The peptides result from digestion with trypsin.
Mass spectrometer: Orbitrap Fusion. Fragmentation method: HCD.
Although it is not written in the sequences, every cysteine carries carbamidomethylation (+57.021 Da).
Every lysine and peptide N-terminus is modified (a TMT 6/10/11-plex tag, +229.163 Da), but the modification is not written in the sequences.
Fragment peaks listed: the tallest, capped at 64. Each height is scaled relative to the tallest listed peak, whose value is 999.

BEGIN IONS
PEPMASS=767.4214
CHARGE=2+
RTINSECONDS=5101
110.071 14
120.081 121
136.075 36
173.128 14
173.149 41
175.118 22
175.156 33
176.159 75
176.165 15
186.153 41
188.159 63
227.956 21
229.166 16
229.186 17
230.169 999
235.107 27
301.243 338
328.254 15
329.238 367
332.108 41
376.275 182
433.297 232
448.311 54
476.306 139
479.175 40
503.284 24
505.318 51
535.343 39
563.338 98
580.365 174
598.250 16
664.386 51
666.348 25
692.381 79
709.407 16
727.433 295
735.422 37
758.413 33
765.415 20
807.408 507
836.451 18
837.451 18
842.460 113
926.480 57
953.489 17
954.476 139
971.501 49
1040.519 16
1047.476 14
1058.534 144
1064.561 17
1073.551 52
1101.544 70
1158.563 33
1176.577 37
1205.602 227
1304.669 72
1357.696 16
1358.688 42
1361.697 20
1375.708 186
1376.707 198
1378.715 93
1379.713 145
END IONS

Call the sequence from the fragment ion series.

For the precursor at m/z 767.4214 in charge state 2+, the neutral mass is 1532.828 Da.

Here is the y series, read from the C-terminus and starting from water plus a proton (19.018):
y1 376.275: +357.257 = K(+229.16)
y2 433.297: +57.022 = G
y3 580.365: +147.068 = F
y4 727.433: +147.068 = F
y5 842.460: +115.027 = D
y6 971.501: +129.041 = E
y7 1058.534: +87.033 = S
y8 1205.602: +147.068 = F
Final y -> MH+: 328.23 = V with the terminal +229.16

The b series is read from the N-terminus and starts from a proton (1.007):
b1 329.238: +328.231 = V with the terminal +229.16
b2 476.306: +147.068 = F
b3 563.338: +87.032 = S
b4 692.381: +129.043 = E
b5 807.408: +115.027 = D
b6 954.476: +147.068 = F
b7 1101.544: +147.068 = F
b8 1158.563: +57.019 = G
End of the b ladder to MH+ - H2O: 357.26 = K(+229.16)

Assigned peptide VFSEDFFGK, theoretical mass 1532.828 Da.

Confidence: 99%
Fragment matches: imm F = 120.081; cleaved tag = 230.169; internal FS = 235.107; a1 = 301.243; b1 = 329.238; internal SED = 332.108; y1 = 376.275; y2 = 433.297; a2 = 448.311; b2 = 476.306; internal FSED = 479.175; a3 = 535.343; b3 = 563.338; y3 = 580.365; a4 = 664.386; b4 = 692.381; y4 = 727.433; parent-H2O++ = 758.413; b5 = 807.408; y5 = 842.460; a6 = 926.480; y6-H2O = 953.489; b6 = 954.476; y6 = 971.501; y7-H2O = 1040.519; y7 = 1058.534; a7 = 1073.551; b7 = 1101.544; b8 = 1158.563; y8 = 1205.602